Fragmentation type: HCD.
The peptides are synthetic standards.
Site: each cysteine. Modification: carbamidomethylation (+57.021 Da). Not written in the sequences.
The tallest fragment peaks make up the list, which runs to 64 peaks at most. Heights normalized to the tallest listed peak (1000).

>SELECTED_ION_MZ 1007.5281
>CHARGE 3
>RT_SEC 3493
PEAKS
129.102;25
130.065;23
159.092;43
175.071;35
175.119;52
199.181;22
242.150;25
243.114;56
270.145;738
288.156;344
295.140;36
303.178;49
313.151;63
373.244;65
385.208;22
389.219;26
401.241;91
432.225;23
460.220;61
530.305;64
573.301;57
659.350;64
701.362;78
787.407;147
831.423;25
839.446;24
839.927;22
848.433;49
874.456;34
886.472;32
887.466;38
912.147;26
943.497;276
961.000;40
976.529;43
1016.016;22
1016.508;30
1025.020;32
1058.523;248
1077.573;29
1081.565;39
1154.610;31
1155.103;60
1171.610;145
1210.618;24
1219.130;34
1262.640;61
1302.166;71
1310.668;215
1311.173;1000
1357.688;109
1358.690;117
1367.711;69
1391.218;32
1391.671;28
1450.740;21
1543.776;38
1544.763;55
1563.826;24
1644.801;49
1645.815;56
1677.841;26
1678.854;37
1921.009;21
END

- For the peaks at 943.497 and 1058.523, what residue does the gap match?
  The two peaks differ by 115.026; this matches aspartate (D), residue mass 115.027.

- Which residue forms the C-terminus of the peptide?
  The residue is arginine (R).

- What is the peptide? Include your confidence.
  #1 SSLLPSQFLQFKTWWIDGVQEQVQR - 99%

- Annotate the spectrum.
  270.145 [b3-H2O], 288.156 [b3], 943.497 [y8], 1058.523 [y9], 1310.668 [y21++], 787.407 [y6], 1171.610 [y10], 1358.690 [y22-NH3++], 1357.688 [y11], 401.241 [b4], 701.362 [int PSQFLQ], 1302.166 [y21-NH3++], 373.244 [a4], 659.350 [y5], 530.305 [y4], 313.151 [int PSQ], 460.220 [int PSQF], 1155.103 [y18++ 13C], 573.301 [int PSQFL], 1645.815 [y13 13C], 175.119 [y1], 1644.801 [y13], 303.178 [y2], 159.092 [imm W], 1543.776 [y12], 295.140 [int PSQ-H2O], 175.071 [b2], 886.472 [y7], 1154.610 [y18++], 389.219 [int QFL], 242.150 [int LQ], 385.208 [int IDGV], 1016.016 [y16-NH3++]